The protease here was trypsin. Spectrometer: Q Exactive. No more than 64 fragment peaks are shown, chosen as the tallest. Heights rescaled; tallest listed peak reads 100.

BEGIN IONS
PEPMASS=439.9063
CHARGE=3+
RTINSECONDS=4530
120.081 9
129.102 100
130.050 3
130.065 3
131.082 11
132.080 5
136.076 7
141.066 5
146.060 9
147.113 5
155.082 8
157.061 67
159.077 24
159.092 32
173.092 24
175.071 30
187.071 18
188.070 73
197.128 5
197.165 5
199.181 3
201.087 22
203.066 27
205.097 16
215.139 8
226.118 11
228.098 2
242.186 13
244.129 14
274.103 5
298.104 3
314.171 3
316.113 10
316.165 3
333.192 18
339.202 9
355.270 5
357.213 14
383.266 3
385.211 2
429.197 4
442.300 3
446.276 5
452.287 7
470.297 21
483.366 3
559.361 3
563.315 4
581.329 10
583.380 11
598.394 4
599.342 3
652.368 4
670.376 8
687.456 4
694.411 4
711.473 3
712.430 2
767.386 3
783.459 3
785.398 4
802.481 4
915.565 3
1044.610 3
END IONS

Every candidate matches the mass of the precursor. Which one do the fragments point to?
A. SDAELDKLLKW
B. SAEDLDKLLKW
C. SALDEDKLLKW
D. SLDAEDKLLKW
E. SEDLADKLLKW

Which one? A, SDAELDKLLKW.

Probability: 0.99
Labelled peaks:
- immonium W, 159.092
- a(2)+, 175.071
- b(2)+, 203.066
- int(LDKL), 470.297
- y(2)+, 333.192
- y(1)+, 205.097
- int(LDK), 357.213
- int(DAE), 316.113
- y(3)+, 446.276
- int(KLL), 355.270
- b(3)+, 274.103
- int(DAEL), 429.197
- y(5)+, 687.456
- y(6)+, 802.481
- y(4)+, 559.361
- int(KLLK), 483.366
- y(7)+, 915.565
- y(2)-NH3+, 316.165
- int(AEL), 314.171
- int(DAE-H2O), 298.104
- y(8)+, 1044.610